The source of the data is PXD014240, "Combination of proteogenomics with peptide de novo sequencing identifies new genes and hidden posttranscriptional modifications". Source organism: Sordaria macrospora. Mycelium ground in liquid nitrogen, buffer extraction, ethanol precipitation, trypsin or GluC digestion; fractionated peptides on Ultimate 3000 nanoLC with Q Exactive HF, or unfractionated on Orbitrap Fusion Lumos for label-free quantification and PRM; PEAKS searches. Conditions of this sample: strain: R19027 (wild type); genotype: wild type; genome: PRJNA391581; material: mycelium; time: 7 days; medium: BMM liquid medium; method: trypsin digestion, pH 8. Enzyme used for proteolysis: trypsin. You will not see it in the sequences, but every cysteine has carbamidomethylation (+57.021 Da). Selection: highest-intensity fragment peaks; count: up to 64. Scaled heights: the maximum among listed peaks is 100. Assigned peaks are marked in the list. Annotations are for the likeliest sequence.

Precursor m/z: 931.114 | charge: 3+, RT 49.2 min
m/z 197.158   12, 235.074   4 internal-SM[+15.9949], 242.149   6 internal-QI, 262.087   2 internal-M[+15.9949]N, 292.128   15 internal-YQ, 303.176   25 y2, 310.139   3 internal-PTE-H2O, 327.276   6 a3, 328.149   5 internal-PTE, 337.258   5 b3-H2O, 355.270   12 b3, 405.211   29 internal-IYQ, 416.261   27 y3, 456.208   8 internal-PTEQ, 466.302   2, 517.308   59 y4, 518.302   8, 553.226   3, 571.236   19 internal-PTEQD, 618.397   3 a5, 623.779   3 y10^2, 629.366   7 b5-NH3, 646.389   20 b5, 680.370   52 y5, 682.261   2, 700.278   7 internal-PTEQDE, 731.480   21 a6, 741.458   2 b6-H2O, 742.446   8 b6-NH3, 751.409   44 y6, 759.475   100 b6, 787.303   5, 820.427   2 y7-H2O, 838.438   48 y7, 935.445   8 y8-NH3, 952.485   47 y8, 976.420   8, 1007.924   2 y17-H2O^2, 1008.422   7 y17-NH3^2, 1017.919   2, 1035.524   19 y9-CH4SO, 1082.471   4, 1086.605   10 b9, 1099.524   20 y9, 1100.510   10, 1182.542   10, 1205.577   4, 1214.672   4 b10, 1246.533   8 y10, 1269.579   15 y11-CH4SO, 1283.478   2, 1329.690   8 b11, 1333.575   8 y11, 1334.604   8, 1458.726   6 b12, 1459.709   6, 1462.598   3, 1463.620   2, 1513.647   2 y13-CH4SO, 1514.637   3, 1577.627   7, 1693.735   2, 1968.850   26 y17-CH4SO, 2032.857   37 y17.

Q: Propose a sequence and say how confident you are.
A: KIIYQIPTEQDESM[+15.9949]M[+15.9949]NSAYTLQR, 99%